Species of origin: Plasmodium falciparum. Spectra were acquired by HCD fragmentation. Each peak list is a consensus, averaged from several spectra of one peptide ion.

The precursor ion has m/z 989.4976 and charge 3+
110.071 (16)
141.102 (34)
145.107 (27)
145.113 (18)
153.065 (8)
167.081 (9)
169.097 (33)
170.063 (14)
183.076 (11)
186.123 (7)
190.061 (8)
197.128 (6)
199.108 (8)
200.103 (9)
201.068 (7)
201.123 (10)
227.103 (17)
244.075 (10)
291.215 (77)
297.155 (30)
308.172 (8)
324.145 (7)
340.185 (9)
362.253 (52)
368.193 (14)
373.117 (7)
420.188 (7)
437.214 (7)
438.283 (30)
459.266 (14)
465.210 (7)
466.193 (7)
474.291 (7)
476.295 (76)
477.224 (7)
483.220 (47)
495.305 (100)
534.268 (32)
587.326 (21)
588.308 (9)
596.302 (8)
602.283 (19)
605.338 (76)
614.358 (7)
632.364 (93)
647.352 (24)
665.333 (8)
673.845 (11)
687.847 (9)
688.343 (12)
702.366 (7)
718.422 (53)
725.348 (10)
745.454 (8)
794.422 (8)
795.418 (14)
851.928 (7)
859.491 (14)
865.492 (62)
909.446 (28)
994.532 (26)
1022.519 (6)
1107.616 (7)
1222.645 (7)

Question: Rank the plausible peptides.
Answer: [iTRAQ4plex]-YPELFDLTNHMLTLC[Carbamidomethyl]DNIHGFK[iTRAQ4plex] - 99%

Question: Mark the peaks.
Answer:
* 291.215 = y1+
* 438.283 = y2+
* 495.305 = y3+
* 632.364 = y4+
* 745.454 = y5+
* 859.491 = y6+
* 308.172 = b1+
* 534.268 = b3+
* 647.352 = b4+
* 794.422 = b5+
* 909.446 = b6+
* 687.847 = b10++
* 614.358 = y4-H2O+
* 340.185 = PEL internal
* 459.266 = MLTL internal
* 602.283 = PELFD internal
* 110.071 = immonium H
* 145.107 = cleaved tag
* 688.343 = b10++ M+1

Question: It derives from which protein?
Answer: Merozoite surface protein 1 (MSP1, Q8I0U8), residues 159 to 180.